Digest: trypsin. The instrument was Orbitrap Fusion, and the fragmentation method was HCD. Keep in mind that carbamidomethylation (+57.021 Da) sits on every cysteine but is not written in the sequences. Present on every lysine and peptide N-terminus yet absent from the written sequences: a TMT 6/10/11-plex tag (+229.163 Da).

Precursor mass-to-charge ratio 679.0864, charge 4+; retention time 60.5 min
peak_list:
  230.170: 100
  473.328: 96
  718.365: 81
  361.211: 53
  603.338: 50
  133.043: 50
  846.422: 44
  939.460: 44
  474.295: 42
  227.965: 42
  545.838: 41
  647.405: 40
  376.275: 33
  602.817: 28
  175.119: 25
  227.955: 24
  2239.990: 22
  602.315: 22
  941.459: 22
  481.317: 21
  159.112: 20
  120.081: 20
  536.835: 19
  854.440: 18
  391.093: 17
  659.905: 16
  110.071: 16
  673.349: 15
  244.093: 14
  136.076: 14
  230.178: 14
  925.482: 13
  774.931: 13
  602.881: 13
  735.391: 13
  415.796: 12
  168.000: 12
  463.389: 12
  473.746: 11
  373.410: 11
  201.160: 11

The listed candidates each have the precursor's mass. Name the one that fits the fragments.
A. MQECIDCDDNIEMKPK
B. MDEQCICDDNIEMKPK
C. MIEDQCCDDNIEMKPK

C - MIEDQCCDDNIEMKPK.

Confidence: high
Ions assigned:
133.043 → immonium C(cam)
230.170 → whole tag
244.093 → internal-DQ
361.211 → b1
376.275 → y1
391.093 → internal-CDD
415.796 → y3(2+)
473.328 → y2
474.295 → b2
481.317 → y4(2+)
536.835 → y5-18(2+)
545.838 → y5(2+)
603.338 → b3
718.365 → b4
846.422 → b5
854.440 → y10(2+)